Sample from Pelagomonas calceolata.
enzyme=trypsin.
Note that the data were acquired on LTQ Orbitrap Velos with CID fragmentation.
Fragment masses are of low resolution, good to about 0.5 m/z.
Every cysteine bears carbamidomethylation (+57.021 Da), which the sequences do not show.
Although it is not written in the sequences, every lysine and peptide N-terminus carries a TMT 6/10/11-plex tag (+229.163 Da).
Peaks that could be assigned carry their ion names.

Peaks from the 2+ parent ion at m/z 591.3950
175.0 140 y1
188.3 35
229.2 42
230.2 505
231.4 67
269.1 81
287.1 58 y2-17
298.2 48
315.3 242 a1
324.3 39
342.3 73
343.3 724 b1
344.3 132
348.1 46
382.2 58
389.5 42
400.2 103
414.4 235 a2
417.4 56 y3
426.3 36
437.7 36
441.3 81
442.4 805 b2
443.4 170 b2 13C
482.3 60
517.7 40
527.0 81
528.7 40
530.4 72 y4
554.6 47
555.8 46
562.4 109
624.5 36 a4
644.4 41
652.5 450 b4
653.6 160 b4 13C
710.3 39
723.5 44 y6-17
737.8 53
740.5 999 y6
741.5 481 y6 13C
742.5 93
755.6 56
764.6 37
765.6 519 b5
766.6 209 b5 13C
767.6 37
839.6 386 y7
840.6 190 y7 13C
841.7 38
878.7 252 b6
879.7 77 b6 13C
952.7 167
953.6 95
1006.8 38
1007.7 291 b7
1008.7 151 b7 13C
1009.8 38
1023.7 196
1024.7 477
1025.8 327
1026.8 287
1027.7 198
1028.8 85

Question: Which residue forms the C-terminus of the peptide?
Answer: Arginine, i.e. R.

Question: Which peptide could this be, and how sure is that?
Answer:
1. LVPLLLER, 0.99

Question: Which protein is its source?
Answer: Uncharacterized protein (PECAL_3P03970, A0A8J2SHL8), residues 74 to 81.

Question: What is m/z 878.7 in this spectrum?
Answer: Identity of m/z 878.7: b6 - the first 6 residues (LVPLLL), charge 1+.

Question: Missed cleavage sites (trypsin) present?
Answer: Missed cleavages: none.

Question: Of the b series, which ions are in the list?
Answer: b1, b2, b4, b5, b6 and b7.